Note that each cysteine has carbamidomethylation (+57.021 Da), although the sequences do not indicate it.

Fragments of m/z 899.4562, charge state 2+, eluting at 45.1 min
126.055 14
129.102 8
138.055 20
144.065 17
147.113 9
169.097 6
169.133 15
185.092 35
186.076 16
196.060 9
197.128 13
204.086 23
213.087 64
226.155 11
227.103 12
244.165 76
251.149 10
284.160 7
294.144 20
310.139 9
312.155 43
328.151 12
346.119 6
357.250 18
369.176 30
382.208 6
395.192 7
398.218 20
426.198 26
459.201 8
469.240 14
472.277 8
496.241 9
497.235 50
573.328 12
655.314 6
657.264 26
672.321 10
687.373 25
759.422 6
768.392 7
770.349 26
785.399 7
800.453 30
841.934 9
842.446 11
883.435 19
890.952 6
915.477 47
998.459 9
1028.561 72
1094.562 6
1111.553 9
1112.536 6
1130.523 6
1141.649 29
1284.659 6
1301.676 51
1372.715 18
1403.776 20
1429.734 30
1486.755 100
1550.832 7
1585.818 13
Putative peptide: DPVGGACILDLNTDLPK (almost certain)
Mods: only the fixed ones | Formula: C77H128N20O27S | Mass error: -0.0 ppm | Matched intensity: 77% | Bond coverage: 16 of 16 | Precursor neutral mass: 1796.898 Da | Order not fixed by the main ion series: none
Identified fragments:
- 129.102: y1-H2O
- 147.113: y1
- 169.133: int PV-CO
- 185.092: a2
- 197.128: int PV
- 213.087: b2
- 226.155: y2-H2O
- 244.165: y2
- 284.160: a3
- 294.144: b3-H2O
- 312.155: b3
- 346.119: int GGAC
- 357.250: y3
- 369.176: b4
- 382.208: int PVGGA
- 426.198: b5
- 469.240: a6
- 472.277: y4
- 497.235: b6
- 573.328: y5
- 657.264: b7
- 687.373: y6
- 770.349: b8
- 800.453: y7
- 841.934: y16^2
- 883.435: b9
- 915.477: y8
- 998.459: b10
- 1028.561: y9
- 1111.553: b11
- 1141.649: y10
- 1284.659: y11-NH3
- 1301.676: y11
- 1372.715: y12
- 1429.734: y13
- 1486.755: y14
- 1585.818: y15

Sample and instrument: Sample organism: Nezara viridula. Experimental condition: material: salivary glands; sex and stage: mature female; extract: soluble protein extract, trypsin digest. The sample was digested using trypsin. MS used: Q Exactive Plus.